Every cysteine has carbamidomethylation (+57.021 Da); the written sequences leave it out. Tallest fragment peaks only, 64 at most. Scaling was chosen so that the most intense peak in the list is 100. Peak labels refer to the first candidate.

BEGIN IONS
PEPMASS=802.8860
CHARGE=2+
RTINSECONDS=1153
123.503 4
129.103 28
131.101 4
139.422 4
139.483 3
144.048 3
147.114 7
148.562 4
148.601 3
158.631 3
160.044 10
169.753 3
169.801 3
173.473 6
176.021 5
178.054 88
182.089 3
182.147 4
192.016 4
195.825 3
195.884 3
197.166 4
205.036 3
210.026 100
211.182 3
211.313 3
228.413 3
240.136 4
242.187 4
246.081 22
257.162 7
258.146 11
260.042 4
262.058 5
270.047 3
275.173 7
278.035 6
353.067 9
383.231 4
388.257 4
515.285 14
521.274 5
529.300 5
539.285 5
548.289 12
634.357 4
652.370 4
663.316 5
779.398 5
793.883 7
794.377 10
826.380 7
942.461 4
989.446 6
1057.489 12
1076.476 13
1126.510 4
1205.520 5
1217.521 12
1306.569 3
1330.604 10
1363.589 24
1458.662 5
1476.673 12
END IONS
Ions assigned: [(129.103, "y1-18"), (147.114, "y1"), (242.187, "b2"), (257.162, "y2-18"), (258.146, "y2-17"), (275.173, "y2"), (383.231, "b4-17"), (388.257, "y3"), (529.300, "b5"), (548.289, "y4"), (663.316, "y5"), (779.398, "b7"), (793.883, "prec-18(2+)"), (794.377, "prec-17(2+)"), (826.380, "y6"), (942.461, "b8"), (989.446, "y7"), (1057.489, "b9"), (1076.476, "y8"), (1205.520, "y9"), (1217.521, "b10"), (1306.569, "y10"), (1330.604, "b11"), (1363.589, "y11"), (1458.662, "b12"), (1476.673, "y12")]
Assignment: KLGTESYYDCIQK
Estimated probability: 0.99
Formula: C70H109N17O24S | Monoisotopic mass: 1603.7552 Da | Intensity explained: 39% | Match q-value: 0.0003 | Peptide ends: one end was not made by the enzyme | Residues the ladder does not order: none

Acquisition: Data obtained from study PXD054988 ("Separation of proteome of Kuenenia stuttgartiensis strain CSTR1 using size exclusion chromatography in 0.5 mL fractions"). The sample was sourced from Candidatus Kuenenia stuttgartensis. Sample conditions: run type: fraction series; strain: CSTR1; material: cell extract; extract: size exclusion fraction F18 (0.5 mL); fraction: F18. Cleavage enzyme: trypsin. Instrument: Orbitrap Fusion; fragmentation: HCD.